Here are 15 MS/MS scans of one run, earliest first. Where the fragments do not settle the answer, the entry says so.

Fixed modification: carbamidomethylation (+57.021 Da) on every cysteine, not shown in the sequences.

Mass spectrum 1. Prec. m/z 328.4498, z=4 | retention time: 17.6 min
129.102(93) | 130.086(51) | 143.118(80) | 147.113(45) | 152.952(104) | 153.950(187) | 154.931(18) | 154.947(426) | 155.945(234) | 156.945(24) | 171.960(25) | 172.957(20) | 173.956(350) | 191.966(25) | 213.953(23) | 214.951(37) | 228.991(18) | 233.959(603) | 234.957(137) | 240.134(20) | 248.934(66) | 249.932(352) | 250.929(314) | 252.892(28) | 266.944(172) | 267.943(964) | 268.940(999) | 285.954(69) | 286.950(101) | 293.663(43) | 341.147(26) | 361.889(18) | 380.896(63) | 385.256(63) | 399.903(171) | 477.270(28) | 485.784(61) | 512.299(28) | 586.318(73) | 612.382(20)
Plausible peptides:
- IGGINK[Methyl]KPENVK 0.20
- IGGINKK[Methyl]PENVK 0.20
Same sequence; the site is what is uncertain.
Ions assigned for the first candidate:
129.102 → y1-H2O
130.086 → y1-NH3
143.118 → a2
147.113 → y1
293.663 → y5 2+
361.889 → y9 3+
380.896 → y10 3+
399.903 → y11 3+
477.270 → y8-NH3 2+
485.784 → y8 2+
586.318 → y5

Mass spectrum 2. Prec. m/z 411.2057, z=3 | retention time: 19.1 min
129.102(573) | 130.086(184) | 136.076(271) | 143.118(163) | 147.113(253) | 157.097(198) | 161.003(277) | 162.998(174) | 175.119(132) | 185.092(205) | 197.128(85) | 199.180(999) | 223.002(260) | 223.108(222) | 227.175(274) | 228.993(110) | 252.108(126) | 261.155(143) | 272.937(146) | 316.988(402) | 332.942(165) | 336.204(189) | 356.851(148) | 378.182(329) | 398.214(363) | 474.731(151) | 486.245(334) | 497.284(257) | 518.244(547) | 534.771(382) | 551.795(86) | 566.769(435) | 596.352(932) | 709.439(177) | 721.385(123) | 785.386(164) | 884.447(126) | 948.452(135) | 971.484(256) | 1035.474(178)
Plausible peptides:
- VPSYYK[Methyl]GM[Oxidation]EK 0.65
- VPSYYKGM[Oxidation]E[Methyl]K 0.20
Same sequence; the site is what is uncertain.
Ions assigned for the first candidate:
129.102 → y1-H2O
130.086 → y1-NH3
136.076 → immonium Y
147.113 → y1
197.128 → b2
378.182 → y9 3+
474.731 → y7 2+
486.245 → y8-CH4SO 2+
518.244 → y8 2+
534.771 → y9-CH4SO 2+
566.769 → y9 2+
721.385 → y6-CH4SO
785.386 → y6
884.447 → y7-CH4SO
948.452 → y7
971.484 → y8-CH4SO
1035.474 → y8

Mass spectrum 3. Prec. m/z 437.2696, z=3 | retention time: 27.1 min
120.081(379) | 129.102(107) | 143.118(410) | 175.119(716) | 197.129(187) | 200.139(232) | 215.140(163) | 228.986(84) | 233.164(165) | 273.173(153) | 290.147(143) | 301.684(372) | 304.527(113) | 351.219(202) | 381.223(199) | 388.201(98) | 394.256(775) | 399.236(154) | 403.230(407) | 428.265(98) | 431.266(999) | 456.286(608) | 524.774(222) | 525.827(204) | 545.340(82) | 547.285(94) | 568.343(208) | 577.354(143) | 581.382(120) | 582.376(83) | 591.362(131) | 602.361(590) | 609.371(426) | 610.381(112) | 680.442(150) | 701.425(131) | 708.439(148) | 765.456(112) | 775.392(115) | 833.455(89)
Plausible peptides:
- ELRPLVGK[Methyl]IDR 0.90
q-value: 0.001
Ions assigned:
175.119 → y1
200.139 → internal-GK[Methyl]
215.140 → a2
273.173 → y4 2+
290.147 → y2
301.684 → y5 2+
304.527 → y8 3+
351.219 → y6 2+
381.223 → b3-H2O
394.256 → y10 3+
399.236 → b3
403.230 → y3
431.266 → prec-H2O 3+
456.286 → y8 2+
525.827 → y9-NH3 2+
545.340 → y4
568.343 → b10 2+
591.362 → b5-H2O
602.361 → y5
609.371 → b5
680.442 → a6
701.425 → y6
708.439 → b6
765.456 → b7

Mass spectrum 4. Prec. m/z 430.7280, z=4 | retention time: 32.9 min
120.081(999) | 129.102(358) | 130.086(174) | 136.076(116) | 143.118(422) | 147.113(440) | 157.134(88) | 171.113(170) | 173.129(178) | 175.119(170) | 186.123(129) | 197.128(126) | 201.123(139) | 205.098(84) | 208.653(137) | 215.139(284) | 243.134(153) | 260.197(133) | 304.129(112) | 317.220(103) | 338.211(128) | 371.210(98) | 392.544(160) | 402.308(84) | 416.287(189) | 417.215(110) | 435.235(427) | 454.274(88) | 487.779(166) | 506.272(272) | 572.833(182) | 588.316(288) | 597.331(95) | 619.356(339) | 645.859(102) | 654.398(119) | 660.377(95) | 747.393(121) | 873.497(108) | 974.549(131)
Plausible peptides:
- NVESPEEVYK[Methyl]DIKR 0.15
- NVESPEEVYKD[Methyl]IKR 0.10
- NVESPEEVYKDIK[Methyl]R 0.05
Same sequence; the site is what is uncertain.
Ions assigned for the first candidate:
136.076 → immonium Y
175.119 → y1
186.123 → a2
208.653 → y3 2+
588.316 → y9-H2O 2+
597.331 → y9 2+
645.859 → y10 2+

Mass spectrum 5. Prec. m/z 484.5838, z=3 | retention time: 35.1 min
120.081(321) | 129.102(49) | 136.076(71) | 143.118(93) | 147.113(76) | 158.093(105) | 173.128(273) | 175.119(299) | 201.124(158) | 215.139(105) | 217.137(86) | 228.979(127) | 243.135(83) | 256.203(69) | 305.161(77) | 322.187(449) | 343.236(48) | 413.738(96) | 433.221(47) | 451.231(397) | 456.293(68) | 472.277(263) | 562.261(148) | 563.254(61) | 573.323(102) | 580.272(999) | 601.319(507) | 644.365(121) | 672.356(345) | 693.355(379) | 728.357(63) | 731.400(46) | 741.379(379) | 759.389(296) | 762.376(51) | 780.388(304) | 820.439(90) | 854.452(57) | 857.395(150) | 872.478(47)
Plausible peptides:
- K[Methyl]LSEEASLEEFR 0.90
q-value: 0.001
Ions assigned:
120.081 → immonium F
158.093 → y1-NH3
173.128 → internal-LS-CO
175.119 → y1
201.124 → internal-LS
215.139 → internal-LE-CO
243.135 → internal-LE
256.203 → b2
305.161 → y2-NH3
322.187 → y2
343.236 → b3
433.221 → y3-H2O
451.231 → y3
472.277 → b4
562.261 → y4-H2O
573.323 → a5
580.272 → y4
601.319 → b5
644.365 → a6
672.356 → b6
693.355 → y5
741.379 → b7-H2O
759.389 → b7
762.376 → y6-H2O
780.388 → y6
872.478 → b8

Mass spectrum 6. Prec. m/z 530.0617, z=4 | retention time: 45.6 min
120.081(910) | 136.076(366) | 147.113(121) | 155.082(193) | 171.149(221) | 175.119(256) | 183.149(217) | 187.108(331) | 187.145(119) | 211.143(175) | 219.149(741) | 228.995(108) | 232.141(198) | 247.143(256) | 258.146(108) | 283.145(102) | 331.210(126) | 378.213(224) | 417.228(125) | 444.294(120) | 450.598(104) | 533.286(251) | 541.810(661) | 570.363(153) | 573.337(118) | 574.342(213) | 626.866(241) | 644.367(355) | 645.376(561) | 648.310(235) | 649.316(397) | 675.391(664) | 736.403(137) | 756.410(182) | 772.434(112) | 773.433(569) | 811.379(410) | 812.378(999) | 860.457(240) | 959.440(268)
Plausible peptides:
- LK[Methyl]NISPTPGIPIRPMLAER 0.35
Ions assigned:
175.119 → y1
450.598 → y12 3+
541.810 → y9 2+
570.363 → b5
626.866 → y11 2+
675.391 → y12 2+

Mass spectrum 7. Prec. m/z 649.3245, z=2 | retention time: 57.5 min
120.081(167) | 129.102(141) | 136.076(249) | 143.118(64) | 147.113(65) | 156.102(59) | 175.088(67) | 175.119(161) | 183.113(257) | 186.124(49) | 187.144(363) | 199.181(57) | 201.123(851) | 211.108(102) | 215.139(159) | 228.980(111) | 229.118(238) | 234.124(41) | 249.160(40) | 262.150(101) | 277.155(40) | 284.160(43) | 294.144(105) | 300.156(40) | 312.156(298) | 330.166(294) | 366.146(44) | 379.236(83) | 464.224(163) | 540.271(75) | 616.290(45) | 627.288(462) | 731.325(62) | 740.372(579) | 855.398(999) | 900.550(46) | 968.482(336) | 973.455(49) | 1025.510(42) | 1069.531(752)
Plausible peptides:
- EVTLDLYW[Oxidation]SR 0.90
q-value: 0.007
Ions assigned:
136.076 → immonium Y
175.119 → y1
187.144 → internal-TL-CO
201.123 → a2
211.108 → b2-H2O
215.139 → internal-TL
229.118 → b2
249.160 → internal-LY-CO
262.150 → y2
277.155 → internal-LY
312.156 → b3-H2O
330.166 → b3
366.146 → internal-YW[Oxidation]
464.224 → y3
540.271 → b5-H2O
627.288 → y4
740.372 → y5
855.398 → y6
968.482 → y7
1069.531 → y8

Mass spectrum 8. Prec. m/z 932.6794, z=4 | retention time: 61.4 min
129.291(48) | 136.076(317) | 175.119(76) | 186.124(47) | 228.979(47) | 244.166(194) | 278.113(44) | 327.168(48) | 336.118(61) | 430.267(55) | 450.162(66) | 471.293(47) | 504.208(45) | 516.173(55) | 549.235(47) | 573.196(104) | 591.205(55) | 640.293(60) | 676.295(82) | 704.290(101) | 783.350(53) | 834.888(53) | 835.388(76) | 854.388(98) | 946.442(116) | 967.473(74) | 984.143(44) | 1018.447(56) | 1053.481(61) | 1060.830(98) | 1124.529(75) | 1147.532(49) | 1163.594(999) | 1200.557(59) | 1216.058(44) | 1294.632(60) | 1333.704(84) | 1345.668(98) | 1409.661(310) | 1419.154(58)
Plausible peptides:
- DGYNVETISFATHTGTHIDAPYHFDEYGVT[Formyl]VDK 0.35
Ions assigned:
136.076 → immonium Y
336.118 → b3
450.162 → b4
549.235 → b5
834.888 → y14 2+
835.388 → y14 2+ isotope
1053.481 → y9
1200.557 → y10
1409.661 → y25-H2O 2+

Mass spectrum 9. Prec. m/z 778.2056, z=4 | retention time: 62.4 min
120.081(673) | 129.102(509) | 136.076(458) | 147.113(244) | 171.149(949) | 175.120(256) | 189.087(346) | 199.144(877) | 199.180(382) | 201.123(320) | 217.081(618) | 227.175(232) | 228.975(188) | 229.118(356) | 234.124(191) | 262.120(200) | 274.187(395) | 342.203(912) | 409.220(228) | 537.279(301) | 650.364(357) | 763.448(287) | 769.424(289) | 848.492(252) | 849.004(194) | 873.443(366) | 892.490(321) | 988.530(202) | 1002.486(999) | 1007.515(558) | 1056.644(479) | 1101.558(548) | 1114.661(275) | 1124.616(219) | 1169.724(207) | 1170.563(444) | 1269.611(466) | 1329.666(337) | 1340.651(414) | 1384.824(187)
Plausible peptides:
- VVVEGGNVKPGPPLAPTLSQLGLNVGEVVK[Methyl]K 0.30
- VVVEGGNVKPGPPLAPTLSQLGLNVGE[Methyl]VVKK 0.10
Same sequence; the site is what is uncertain.
Ions assigned for the first candidate:
129.102 → y1-H2O
147.113 → y1
171.149 → a2
199.144 → b2
1056.644 → y10
1114.661 → y22 2+
1169.724 → y11
1384.824 → y13

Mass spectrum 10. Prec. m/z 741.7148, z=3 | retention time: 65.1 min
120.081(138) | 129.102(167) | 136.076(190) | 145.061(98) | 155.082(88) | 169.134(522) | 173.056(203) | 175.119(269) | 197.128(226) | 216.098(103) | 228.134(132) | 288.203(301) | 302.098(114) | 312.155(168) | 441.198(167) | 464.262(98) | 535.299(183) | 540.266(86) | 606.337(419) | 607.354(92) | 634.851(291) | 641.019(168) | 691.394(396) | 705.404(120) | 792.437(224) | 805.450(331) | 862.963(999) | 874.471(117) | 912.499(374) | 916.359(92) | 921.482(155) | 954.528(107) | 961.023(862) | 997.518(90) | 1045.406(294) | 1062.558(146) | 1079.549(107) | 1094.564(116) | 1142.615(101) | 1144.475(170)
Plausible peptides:
- N[Deamidated]GEPVDEVIGAVPREELEIR via the M+1 peak 0.90
Ions assigned:
145.061 → a2
169.134 → internal-PV-CO
173.056 → b2
175.119 → y1
197.128 → internal-PV
228.134 → internal-GAV
288.203 → y2
302.098 → b3
312.155 → internal-PVD
441.198 → internal-EPVD
540.266 → internal-PVDEV
606.337 → y10 2+
634.851 → y11 2+
641.019 → y17 3+
691.394 → y12 2+
805.450 → y14 2+
862.963 → y15 2+
912.499 → y16 2+
961.023 → y17 2+

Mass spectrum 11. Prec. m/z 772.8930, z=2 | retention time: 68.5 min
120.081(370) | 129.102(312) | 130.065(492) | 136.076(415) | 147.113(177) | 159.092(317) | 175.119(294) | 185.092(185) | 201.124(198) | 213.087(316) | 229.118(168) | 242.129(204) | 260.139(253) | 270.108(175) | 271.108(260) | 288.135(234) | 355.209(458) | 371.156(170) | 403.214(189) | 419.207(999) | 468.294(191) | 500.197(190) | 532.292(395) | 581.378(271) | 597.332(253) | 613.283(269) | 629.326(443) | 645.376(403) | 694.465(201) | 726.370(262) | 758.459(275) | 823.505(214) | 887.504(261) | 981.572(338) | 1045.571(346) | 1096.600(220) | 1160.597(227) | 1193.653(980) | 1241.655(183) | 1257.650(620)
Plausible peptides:
- WTPDGSE[Methyl]LLIPM[Oxidation]R 0.35
- WTPD[Methyl]GSELLIPM[Oxidation]R 0.20
Same sequence; the site is what is uncertain.
Ions assigned for the first candidate:
159.092 → immonium W
175.119 → y1
260.139 → a2
270.108 → internal-PDG
288.135 → b2
355.209 → y3-CH4SO
371.156 → internal-TPDG
419.207 → y3
468.294 → y4-CH4SO
500.197 → internal-PDGSE[Methyl]
532.292 → y4
581.378 → y5-CH4SO
597.332 → y11-CH4SO 2+
613.283 → internal-PDGSE[Methyl]L
629.326 → y11 2+
645.376 → y5
694.465 → y6-CH4SO
758.459 → y6
981.572 → y9-CH4SO
1045.571 → y9
1096.600 → y10-CH4SO
1160.597 → y10
1193.653 → y11-CH4SO
1257.650 → y11

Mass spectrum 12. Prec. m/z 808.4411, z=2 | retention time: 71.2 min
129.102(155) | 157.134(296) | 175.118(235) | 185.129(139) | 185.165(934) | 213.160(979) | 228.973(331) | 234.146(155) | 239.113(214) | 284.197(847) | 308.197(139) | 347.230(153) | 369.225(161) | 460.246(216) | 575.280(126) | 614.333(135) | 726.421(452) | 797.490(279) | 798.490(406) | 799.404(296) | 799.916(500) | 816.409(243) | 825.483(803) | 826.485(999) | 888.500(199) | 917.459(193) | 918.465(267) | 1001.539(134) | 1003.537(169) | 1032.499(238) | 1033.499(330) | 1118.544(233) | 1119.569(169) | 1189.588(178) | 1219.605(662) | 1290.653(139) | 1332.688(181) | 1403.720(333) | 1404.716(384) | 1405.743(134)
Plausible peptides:
- IVAITDDGLEE[Methyl]VLSK 0.40
- IVAITDDGLE[Methyl]EVLSK 0.40
Same sequence; the site is what is uncertain.
Ions assigned for the first candidate:
129.102 → y1-H2O
157.134 → internal-AI-CO
185.129 → internal-AI
185.165 → a2
213.160 → b2
234.146 → y2
284.197 → b3
347.230 → y3
799.916 → prec-NH3 2+
888.500 → y8
1003.537 → y9
1118.544 → y10
1219.605 → y11
1332.688 → y12
1403.720 → y13
1404.716 → y13 isotope

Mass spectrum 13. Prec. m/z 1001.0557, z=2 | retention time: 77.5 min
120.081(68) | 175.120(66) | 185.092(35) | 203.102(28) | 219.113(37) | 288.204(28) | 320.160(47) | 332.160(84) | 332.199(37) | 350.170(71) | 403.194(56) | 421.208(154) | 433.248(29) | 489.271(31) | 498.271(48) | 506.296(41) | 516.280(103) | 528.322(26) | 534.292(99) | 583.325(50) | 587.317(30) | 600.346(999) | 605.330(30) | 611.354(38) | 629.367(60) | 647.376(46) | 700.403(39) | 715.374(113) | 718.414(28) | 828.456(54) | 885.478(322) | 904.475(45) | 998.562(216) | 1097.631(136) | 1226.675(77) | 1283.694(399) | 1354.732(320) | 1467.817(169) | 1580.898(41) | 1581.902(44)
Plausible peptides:
- TTFALLAGEVLGIDPNEIK 0.90
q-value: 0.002
Ions assigned:
120.081 → immonium F
185.092 → b2-H2O
203.102 → b2
219.113 → internal-FA
332.160 → b3-H2O
332.199 → internal-FAL
350.170 → b3
403.194 → b4-H2O
421.208 → b4
433.248 → internal-TFAL
516.280 → b5-H2O
534.292 → b5
583.325 → y5-NH3
600.346 → y5
605.330 → y11-NH3 2+
629.367 → b6-H2O
647.376 → b6
700.403 → b7-H2O
715.374 → y6
718.414 → b7
828.456 → y7
885.478 → y8
904.475 → b9
998.562 → y9
1097.631 → y10
1226.675 → y11
1283.694 → y12
1354.732 → y13
1467.817 → y14
1580.898 → y15
1581.902 → y15 isotope

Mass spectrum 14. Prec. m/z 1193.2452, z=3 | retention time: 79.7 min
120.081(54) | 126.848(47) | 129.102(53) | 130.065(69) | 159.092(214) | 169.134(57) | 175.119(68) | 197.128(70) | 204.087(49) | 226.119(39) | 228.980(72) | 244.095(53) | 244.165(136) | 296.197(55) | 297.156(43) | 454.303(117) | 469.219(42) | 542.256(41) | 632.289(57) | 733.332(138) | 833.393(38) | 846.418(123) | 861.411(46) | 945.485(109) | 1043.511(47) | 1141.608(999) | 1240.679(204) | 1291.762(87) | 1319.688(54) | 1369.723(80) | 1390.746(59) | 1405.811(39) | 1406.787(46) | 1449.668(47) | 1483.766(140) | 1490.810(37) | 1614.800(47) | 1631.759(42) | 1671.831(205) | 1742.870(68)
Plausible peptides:
- AATATSGPGFSLMVEGMGWAGMN[Deamidated]EVPVVITYYIR via the M+1 peak 0.60
Ions assigned:
120.081 → immonium F
159.092 → immonium W
175.119 → y1
226.119 → b3-H2O
297.156 → b4-H2O
542.256 → b7-H2O
861.411 → b10
1043.511 → b12-H2O
1631.759 → y30 2+

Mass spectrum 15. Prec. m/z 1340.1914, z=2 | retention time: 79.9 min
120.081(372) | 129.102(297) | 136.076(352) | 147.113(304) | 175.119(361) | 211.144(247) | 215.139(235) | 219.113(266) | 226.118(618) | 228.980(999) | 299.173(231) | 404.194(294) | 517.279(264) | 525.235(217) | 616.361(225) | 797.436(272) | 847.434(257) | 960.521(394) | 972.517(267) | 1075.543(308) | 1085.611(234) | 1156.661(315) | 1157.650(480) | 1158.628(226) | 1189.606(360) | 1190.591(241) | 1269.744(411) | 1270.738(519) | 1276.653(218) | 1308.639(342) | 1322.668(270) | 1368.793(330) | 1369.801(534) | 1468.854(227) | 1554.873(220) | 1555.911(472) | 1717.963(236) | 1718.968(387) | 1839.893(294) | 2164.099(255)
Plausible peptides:
- ITMPETCQYSVVLAIENLWLAAR via the M+1 peak 0.90
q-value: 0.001
Ions assigned:
136.076 → immonium Y
175.119 → y1
215.139 → b2
616.361 → y5
972.517 → y8
1085.611 → y9
1156.661 → y10
1269.744 → y11
1270.738 → y11 isotope
1368.793 → y12
1369.801 → y12 isotope
1554.873 → y14
1717.963 → y15
1718.968 → y15 isotope

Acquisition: Sample conditions: organism: Metallosphaera javensis and Candidatus Micrarchaeota ARM-1; material: whole cells; treatment: co-culture with symbiont ARM-1. Protease: trypsin. Peptides were fragmented with HCD and the spectra were recorded on Orbitrap Exploris 480.